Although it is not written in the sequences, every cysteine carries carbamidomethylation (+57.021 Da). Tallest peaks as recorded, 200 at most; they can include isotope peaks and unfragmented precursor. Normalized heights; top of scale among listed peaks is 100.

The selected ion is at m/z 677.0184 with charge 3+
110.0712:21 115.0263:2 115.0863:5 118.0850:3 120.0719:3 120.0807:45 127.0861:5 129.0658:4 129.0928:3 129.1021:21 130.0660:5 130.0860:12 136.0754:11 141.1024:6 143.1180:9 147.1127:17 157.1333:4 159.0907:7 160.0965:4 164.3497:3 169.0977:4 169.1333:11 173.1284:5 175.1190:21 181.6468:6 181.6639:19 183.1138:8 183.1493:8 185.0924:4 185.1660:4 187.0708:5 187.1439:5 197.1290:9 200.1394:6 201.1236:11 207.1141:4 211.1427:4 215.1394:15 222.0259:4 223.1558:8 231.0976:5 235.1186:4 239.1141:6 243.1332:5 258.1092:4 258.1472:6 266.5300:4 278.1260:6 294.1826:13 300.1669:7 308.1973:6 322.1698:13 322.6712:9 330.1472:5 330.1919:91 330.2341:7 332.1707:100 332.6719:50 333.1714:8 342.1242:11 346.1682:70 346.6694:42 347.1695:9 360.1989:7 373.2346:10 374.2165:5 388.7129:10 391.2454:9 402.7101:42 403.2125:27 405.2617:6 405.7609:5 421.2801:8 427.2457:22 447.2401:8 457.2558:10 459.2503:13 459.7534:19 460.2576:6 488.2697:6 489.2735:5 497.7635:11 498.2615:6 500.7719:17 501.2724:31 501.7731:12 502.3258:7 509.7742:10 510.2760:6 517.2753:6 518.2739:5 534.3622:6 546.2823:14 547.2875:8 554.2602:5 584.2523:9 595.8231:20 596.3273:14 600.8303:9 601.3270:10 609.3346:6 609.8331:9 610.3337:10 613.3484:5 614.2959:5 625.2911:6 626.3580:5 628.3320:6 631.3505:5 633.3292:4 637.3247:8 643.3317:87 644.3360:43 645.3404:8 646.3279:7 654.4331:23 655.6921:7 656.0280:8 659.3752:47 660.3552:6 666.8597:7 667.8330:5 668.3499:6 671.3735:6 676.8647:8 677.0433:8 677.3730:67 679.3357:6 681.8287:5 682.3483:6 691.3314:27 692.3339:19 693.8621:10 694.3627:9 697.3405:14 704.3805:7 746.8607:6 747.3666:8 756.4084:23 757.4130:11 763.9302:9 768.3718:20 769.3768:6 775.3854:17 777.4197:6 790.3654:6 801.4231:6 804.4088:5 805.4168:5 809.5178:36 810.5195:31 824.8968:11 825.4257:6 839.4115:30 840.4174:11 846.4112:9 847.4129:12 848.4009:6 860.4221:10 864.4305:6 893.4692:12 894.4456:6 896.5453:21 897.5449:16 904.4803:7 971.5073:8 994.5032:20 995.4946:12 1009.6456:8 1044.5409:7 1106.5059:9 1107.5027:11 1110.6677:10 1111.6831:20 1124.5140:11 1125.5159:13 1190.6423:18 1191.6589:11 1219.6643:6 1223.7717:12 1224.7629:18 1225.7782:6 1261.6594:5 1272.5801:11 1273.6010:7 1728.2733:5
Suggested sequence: M(+15.99)GHIELAAPVTHIWYFK
ID confidence: secure, 99%
Modifications: oxidation on M1 | Formula: C97H141N23O23S | Cleavages seen: 11 of 16 | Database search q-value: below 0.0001 | Protein's organism: Mycobacterium tuberculosis | Precursor neutral mass: 2028.033 Da
Ions assigned:
  110.0712 imm H
  120.0807 imm F
  129.1021 y1-H2O
  130.0860 y1-NH3
  136.0754 imm Y
  147.1127 y1
  159.0907 imm W
  278.1260 b3-CH4SO
  294.1826 y2
  322.1698 y4(2+)
  322.6712 y4(2+)+i
  342.1242 b3
  447.2401 y6(2+)
  497.7635 y7(2+)
  498.2615 y7(2+)+i
  584.2523 b5
  595.8231 y9(2+)
  596.3273 y9(2+)+i
  631.3505 y10(2+)
  637.3247 b12(2+)
  643.3317 y4
  644.3360 y4+i
  645.3404 y4+2i
  666.8597 y11(2+)
  679.3357 b6-H2O
  693.8621 b13(2+)
  694.3627 b13(2+)+i
  697.3405 b6
  704.3805 b7-CH4SO
  756.4084 y5
  757.4130 y5+i
  768.3718 b7
  769.3768 b7+i
  839.4115 b8
  840.4174 b8+i
  893.4692 y6
  904.4803 y15-NH3(2+)
  994.5032 y7
  1190.6423 y9
  1261.6594 y10
Likely interfering peptide: GRENPHILTLSPPILLEK (3+, m/z 676.39): y4 502.3258, b6 691.3314, b7 804.4088, y7 809.5178, y8 896.5453, y11 1223.7717

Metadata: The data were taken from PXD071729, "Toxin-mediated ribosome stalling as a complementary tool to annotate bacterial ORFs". The sample material stems from Mycobacterium tuberculosis H37Rv. Proteins were digested with trypsin. The peptides were measured on Orbitrap Eclipse.